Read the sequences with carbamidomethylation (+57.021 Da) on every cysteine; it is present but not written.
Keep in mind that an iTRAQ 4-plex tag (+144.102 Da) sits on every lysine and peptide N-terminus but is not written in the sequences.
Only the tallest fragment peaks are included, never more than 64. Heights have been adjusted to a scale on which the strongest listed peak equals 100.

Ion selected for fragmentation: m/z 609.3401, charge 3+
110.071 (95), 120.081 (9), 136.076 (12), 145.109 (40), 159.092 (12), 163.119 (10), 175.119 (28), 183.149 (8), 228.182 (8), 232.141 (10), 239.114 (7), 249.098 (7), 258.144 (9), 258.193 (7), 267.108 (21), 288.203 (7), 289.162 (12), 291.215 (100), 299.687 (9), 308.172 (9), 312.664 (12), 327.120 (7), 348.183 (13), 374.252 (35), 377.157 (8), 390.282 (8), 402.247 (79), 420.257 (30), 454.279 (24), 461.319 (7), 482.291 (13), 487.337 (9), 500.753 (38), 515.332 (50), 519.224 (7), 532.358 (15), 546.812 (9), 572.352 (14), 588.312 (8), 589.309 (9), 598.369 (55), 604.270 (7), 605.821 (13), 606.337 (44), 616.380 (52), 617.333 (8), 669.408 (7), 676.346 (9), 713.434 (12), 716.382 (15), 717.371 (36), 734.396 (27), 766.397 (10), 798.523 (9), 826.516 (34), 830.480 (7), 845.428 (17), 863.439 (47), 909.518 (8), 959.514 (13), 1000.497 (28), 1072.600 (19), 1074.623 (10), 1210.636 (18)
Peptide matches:
* SGIITPIHEQWEK [firm, 99%]
Modifications: only the fixed ones
Intensity explained: 74%
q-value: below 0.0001
Species: Mus musculus
Measured neutral mass: 1824.998 Da
Order not fixed by the main ion series: none
Annotation:
110.071 Imm-H
145.109 cleaved tag
159.092 Imm-W
232.141 b(1)
239.114 HE-CO internal
249.098 HE-H2O internal
267.108 HE internal
289.162 b(2)
291.215 y(1)
374.252 a(3)
402.247 b(3)
420.257 y(2)
482.291 b(8)++
487.337 a(4)
500.753 y(6)++
515.332 b(4)
546.812 b(9)++
589.309 y(3)-NH3
598.369 b(5)-H2O
605.821 y(8)++
606.337 y(3)
616.380 b(5)
713.434 b(6)
716.382 y(4)-H2O
717.371 y(4)-NH3
734.396 y(4)
798.523 a(7)
826.516 b(7)
845.428 y(5)-H2O
863.439 y(5)
1000.497 y(6)
1210.636 y(8)

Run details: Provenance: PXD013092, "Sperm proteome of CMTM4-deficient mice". The sample originates from Mus musculus. Conditions of this sample: material: sperm; itraq mix: Cmtm4 knockout and wild type. The enzyme used for digestion was trypsin. MS/MS acquired on Q Exactive.